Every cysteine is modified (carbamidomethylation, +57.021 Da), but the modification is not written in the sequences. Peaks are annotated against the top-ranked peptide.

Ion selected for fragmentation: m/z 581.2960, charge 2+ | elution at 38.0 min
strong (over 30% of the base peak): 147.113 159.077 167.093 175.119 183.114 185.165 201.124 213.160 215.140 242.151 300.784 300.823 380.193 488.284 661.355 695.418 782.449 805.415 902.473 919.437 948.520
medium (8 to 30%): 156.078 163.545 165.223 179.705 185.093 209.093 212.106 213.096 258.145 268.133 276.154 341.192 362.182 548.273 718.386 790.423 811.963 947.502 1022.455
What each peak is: 175.119 -> y1 | 548.273 -> y5 | 661.355 -> y6 | 718.386 -> y7 | 805.415 -> y8 | 902.473 -> y9 | 159.077 -> b2 | 258.145 -> int(SGL)
Best hit: SATPSGLSASQR
Confidence: 0.99
Also possible: none found
Chemical formula: C46H80N16O19 | Explained intensity: 24% | Protein: Guided entry of tail-anchored proteins factor CAMLG (Camlg, Q6DGG9) | Species: Rattus norvegicus | Observed mass: 1160.577 Da | Residues whose order the peaks leave open: S1-A2, S8-Q11

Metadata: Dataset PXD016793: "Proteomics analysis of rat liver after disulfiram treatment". Taxon: Rattus norvegicus. The sample: strain: Sprague-Dawley; material: liver; treatment: disulfiram; dose: 100 mg/kg body weight; medium: standard diet; time: 12 weeks. Proteolysis was carried out with trypsin. Recorded with HCD fragmentation (instrument: Q Exactive).